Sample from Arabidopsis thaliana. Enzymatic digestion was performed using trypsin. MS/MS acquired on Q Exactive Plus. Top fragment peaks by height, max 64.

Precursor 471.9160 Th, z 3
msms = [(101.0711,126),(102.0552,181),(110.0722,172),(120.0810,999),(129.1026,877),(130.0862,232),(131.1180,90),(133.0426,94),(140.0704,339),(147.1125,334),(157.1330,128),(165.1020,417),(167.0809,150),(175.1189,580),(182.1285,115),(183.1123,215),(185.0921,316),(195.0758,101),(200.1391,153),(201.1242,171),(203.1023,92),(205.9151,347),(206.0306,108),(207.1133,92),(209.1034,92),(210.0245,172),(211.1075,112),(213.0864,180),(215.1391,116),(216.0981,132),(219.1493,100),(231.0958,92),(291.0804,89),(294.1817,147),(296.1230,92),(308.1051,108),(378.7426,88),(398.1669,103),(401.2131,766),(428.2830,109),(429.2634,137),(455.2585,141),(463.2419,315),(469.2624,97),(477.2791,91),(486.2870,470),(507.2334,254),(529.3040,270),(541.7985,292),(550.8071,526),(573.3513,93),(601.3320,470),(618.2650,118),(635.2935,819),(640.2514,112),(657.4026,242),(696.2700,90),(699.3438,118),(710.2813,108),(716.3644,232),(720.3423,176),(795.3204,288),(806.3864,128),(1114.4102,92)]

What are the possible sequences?
[-17.0265]-QTTENTVKKPER (secure, 99%)

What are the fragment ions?
101.0711 → imm(Q)
102.0552 → imm(E)
175.1189 → y(1)
185.0921 → a(2)
195.0758 → b(2)-H2O
213.0864 → b(2)
296.1230 → b(3)-H2O
378.7426 → y(6)(2+)
401.2131 → y(3)
429.2634 → y(7)(2+)
477.2791 → y(8)-H2O(2+)
486.2870 → y(8)(2+)
529.3040 → y(4)
541.7985 → y(9)-H2O(2+)
550.8071 → y(9)(2+)
601.3320 → y(10)(2+)
640.2514 → b(6)-H2O
657.4026 → y(5)

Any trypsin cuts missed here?
1 missed: after K8.

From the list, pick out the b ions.
b2.